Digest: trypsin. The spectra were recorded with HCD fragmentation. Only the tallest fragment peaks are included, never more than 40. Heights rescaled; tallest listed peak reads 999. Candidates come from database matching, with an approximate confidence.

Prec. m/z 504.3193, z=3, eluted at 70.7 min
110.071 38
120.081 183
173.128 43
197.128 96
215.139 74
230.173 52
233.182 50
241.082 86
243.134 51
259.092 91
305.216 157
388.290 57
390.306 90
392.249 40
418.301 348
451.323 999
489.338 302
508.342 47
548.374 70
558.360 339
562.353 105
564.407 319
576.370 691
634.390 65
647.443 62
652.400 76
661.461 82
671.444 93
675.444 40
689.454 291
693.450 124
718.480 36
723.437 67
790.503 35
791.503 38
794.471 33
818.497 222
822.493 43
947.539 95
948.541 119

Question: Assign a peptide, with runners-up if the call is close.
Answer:
1. [+304.2071]-LASLEELK[+304.2071], probability 90%

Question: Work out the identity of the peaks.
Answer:
internal LE-CO	215.139
internal EE-H2O	241.082
internal LE	243.134
internal EE	259.092
tag ion	305.216
a1	390.306
b1	418.301
y1	451.323
b2	489.338
a3	548.374
b3-H2O	558.360
y2	564.407
b3	576.370
a4	661.461
b4-H2O	671.444
y3-H2O	675.444
b4	689.454
y3	693.450
a5	790.503
b5	818.497
y4	822.493
b6	947.539

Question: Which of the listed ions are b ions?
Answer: b1, b2, b3, b4, b5 and b6.

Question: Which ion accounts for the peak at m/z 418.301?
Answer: m/z 418.301, ion b1, the first residue (L), charge 1+.